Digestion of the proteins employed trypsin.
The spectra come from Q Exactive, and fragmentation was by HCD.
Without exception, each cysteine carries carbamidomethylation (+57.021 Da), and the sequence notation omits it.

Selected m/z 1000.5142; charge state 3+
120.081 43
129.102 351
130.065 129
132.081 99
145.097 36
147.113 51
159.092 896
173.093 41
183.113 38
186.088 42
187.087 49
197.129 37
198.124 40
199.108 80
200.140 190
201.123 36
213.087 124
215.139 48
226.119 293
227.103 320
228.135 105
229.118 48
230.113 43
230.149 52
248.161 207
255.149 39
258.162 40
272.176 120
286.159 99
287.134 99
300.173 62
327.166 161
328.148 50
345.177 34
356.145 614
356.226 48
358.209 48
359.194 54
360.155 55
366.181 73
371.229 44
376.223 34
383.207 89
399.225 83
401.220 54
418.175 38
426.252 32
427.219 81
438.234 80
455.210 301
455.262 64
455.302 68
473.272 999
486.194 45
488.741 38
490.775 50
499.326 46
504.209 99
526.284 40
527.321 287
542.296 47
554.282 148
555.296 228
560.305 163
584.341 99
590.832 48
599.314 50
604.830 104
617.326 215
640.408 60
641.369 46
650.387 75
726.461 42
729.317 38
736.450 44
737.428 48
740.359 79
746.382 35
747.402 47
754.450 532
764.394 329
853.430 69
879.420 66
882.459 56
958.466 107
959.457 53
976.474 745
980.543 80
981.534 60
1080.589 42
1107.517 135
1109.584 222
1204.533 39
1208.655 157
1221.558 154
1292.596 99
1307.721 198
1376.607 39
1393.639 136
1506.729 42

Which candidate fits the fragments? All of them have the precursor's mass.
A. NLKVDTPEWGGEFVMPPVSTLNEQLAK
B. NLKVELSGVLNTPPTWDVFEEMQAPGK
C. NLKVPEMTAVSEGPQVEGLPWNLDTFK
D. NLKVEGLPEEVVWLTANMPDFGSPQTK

The answer is D, NLKVEGLPEEVVWLTANMPDFGSPQTK. The number of matched b and y ions is 5 for A, 6 for B, 5 for C and 29 for D.

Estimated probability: 99%
Identified fragments:
mz,ion
120.081,immonium F
129.102,y1-H2O+
145.097,int(TA-CO)
147.113,y1+
159.092,immonium W
173.093,int(TA)
186.088,int(AN)
197.129,int(LT-H2O)
198.124,int(PQ-CO)
199.108,int(PE-CO)
200.140,a2+
201.123,int(VE-CO)
213.087,int(PD)
215.139,int(LT)
226.119,int(PQ)
227.103,int(PE)
228.135,b2+
229.118,int(VE)
230.113,int(QT)
230.149,y2-H2O+
248.161,y2+
272.176,int(WL-CO)
287.134,int(TAN)
300.173,int(WL)
327.166,int(PQT)
356.145,int(PEE)
356.226,b3+
358.209,y3-H2O+
359.194,y3-NH3+
360.155,int(PDF)
376.223,y3+
383.207,int(WLT-H2O)
399.225,int(VEGL)
401.220,int(WLT)
418.175,int(TANM)
426.252,b8++
455.262,y4-H2O+
455.302,b4+
473.272,y4+
488.741,y9++
490.775,b9++
504.209,int(PDFGS)
542.296,y5-H2O+
554.282,int(PEEVV)
555.296,b10++
560.305,y5+
584.341,b5+
599.314,y6-H2O+
604.830,b11++
617.326,y6+
740.359,int(PEEVVW)
746.382,y7-H2O+
747.402,b13++
754.450,b7+
764.394,y7+
879.420,y8+
958.466,y9-H2O+
959.457,y9-NH3+
976.474,y9+
980.543,b9+
1107.517,y10+
1109.584,b10+
1204.533,y11-NH3+
1208.655,b11+
1221.558,y11+
1292.596,y12+
1307.721,b12+
1376.607,y13-NH3+
1393.639,y13+
1506.729,y14+